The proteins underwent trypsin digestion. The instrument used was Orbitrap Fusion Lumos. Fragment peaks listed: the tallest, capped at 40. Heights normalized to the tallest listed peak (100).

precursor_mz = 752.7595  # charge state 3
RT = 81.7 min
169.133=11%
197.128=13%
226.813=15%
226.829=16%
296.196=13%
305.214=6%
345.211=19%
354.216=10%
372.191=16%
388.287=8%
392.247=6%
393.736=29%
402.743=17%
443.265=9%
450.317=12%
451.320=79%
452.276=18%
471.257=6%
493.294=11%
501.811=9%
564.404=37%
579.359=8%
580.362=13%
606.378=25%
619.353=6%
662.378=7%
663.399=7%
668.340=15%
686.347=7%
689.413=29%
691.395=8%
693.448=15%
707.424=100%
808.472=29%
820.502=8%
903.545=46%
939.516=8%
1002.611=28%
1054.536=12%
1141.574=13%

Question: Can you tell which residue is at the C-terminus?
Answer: K, lysine.

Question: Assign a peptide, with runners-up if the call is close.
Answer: [TMTpro]-STLTPVVISN[Deamidated]MDEIK[TMTpro]
Reliability: very high

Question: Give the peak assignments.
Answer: PV-CO internal 169.133; PV internal 197.128; PVV internal 296.196; tag ion 305.214; b1 392.247; y1 451.320; b2 493.294; y2 564.404; b3 606.378; b4-H2O 689.413; y3 693.448; b4 707.424; y4 808.472; b6 903.545; y5 939.516; b7 1002.611; y6 1054.536; y7 1141.574

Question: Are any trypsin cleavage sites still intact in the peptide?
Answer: No missed cleavages.